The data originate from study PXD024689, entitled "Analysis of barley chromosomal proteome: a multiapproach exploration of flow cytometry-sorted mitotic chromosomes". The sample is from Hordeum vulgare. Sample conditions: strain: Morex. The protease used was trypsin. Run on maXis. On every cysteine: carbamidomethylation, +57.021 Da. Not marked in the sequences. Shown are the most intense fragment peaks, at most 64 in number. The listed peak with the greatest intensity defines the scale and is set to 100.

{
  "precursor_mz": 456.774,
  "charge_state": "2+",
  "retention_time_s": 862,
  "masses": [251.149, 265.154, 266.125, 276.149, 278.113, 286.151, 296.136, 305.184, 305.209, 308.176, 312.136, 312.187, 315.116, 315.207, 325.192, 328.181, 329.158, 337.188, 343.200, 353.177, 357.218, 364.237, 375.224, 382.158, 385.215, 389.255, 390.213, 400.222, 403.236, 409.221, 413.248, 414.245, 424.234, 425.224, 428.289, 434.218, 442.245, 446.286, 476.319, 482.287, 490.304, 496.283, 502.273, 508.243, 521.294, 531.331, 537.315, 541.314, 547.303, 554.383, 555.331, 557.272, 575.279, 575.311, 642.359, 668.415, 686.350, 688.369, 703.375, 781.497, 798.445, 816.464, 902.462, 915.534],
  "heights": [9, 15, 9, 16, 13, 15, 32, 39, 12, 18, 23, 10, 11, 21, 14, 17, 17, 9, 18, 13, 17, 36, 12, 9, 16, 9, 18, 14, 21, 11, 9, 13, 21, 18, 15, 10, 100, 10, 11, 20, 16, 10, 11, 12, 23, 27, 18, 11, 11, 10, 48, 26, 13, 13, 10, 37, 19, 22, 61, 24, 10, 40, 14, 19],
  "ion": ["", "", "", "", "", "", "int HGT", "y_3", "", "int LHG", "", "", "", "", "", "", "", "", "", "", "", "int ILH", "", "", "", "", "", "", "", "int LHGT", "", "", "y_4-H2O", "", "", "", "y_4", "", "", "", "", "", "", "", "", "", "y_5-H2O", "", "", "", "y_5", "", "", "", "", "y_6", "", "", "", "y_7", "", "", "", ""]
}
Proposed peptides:
1) MLILHGTK [very high, 99%]
Mods: none
Molecular formula: C41H73N11O10S
Calculated monoisotopic mass: 911.5263 Da
Matched intensity: 31%
Cleavages seen: 5 of 7
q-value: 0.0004
Order not shown by the fragments: G6-K8